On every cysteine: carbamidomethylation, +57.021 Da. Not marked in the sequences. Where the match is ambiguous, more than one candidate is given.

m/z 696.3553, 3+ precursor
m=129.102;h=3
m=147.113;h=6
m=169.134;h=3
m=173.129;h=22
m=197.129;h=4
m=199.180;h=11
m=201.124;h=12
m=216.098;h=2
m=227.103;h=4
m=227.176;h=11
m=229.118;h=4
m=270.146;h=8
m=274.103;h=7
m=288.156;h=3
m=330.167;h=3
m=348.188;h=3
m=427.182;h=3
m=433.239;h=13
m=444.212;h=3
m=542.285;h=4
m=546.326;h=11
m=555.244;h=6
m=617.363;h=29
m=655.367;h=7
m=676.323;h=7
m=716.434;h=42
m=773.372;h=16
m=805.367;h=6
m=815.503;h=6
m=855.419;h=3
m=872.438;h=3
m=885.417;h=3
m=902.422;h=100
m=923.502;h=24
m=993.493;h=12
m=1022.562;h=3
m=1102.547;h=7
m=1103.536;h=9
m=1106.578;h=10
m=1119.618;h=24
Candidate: TVEVTNEVLSLPEEAQSNK [confident, 99%]
Chemical formula: C88H147N23O35 | Intensity explained: 49% | Bond coverage: 11 of 18 | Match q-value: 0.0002 | Order taken from the database: V4-E7, S10-L11, E14-Q16, S17-N18
Assigned peaks:
m=129.102;h=3 y1-H2O
m=147.113;h=6 y1
m=169.134;h=3 ?
m=173.129;h=22 a2
m=197.129;h=4 ?
m=199.180;h=11 ?
m=201.124;h=12 b2
m=216.098;h=2 int(TN)
m=227.103;h=4 int(PE)
m=227.176;h=11 ?
m=229.118;h=4 int(VE)
m=270.146;h=8 ?
m=274.103;h=7 ?
m=288.156;h=3 ?
m=330.167;h=3 b3
m=348.188;h=3 y3
m=427.182;h=3 int(PEEA)
m=433.239;h=13 ?
m=444.212;h=3 int(EVTN)
m=542.285;h=4 ?
m=546.326;h=11 ?
m=555.244;h=6 int(PEEAQ)
m=617.363;h=29 ?
m=655.367;h=7 ?
m=676.323;h=7 y6
m=716.434;h=42 ?
m=773.372;h=16 b7
m=805.367;h=6 y7
m=815.503;h=6 ?
m=855.419;h=3 b8-NH3
m=872.438;h=3 b8
m=885.417;h=3 ?
m=902.422;h=100 y8
m=923.502;h=24 ?
m=993.493;h=12 y18++
m=1022.562;h=3 ?
m=1102.547;h=7 y10
m=1103.536;h=9 ?
m=1106.578;h=10 ?
m=1119.618;h=24 ?

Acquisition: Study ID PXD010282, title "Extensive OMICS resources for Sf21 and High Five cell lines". Organisms in this study: Spodoptera frugiperda and Trichoplusia ni. Peptides were generated by digestion with trypsin. Fragment peaks have been charge-reduced to 1+ wherever their charge could be determined.